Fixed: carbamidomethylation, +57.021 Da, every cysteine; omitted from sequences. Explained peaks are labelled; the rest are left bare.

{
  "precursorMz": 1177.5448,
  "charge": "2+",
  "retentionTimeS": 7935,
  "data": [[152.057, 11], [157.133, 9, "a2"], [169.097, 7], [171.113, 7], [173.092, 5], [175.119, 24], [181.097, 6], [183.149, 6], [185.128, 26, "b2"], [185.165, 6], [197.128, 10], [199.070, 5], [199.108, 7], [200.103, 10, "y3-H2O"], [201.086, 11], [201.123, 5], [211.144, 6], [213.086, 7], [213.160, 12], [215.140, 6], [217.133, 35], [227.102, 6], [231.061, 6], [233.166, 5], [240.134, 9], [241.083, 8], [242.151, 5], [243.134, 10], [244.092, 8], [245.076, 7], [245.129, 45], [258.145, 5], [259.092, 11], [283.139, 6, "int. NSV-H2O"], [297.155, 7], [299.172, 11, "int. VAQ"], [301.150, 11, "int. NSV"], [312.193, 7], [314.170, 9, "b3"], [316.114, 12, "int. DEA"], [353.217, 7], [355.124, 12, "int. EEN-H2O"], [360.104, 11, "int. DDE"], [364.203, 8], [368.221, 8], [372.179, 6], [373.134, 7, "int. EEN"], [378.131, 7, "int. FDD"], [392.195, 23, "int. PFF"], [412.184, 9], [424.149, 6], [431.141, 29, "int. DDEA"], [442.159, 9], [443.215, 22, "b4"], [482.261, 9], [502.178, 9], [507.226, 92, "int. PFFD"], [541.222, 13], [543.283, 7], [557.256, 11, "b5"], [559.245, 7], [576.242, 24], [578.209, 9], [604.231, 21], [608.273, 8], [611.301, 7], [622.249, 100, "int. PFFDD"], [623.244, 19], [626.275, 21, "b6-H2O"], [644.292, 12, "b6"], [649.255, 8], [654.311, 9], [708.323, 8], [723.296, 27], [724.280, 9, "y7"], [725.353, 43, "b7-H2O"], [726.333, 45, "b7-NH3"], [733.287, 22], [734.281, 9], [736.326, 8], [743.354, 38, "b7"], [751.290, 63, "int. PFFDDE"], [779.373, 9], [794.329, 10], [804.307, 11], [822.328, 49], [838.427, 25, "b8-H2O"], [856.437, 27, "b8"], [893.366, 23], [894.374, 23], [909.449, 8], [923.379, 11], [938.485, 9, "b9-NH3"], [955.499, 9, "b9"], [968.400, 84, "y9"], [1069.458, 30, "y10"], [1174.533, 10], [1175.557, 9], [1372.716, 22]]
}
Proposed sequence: ALEENSVIVAQMTPFFDDEAAG
Conf.: 0.99
Mods: none | Calculated monoisotopic mass: 2353.0784 Da | Mass error: -1.4 ppm | Matched intensity: 51% | Protein: Type II secretory pathway, component PulF (SPO3336, Q5LN76) | Position in protein: 92-113 | Species: Ruegeria pomeroyi | Order not fixed by the main ion series: A1-L2, A10-M12, P14-F15, F16-G22

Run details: The study's record names Alteromonas macleodii and Ruegeria pomeroyi DSS-3. Experimental condition: strain: DSS-3; material: cells; medium: glucose + acetate. Protease used: trypsin. Source instrument: Orbitrap Fusion.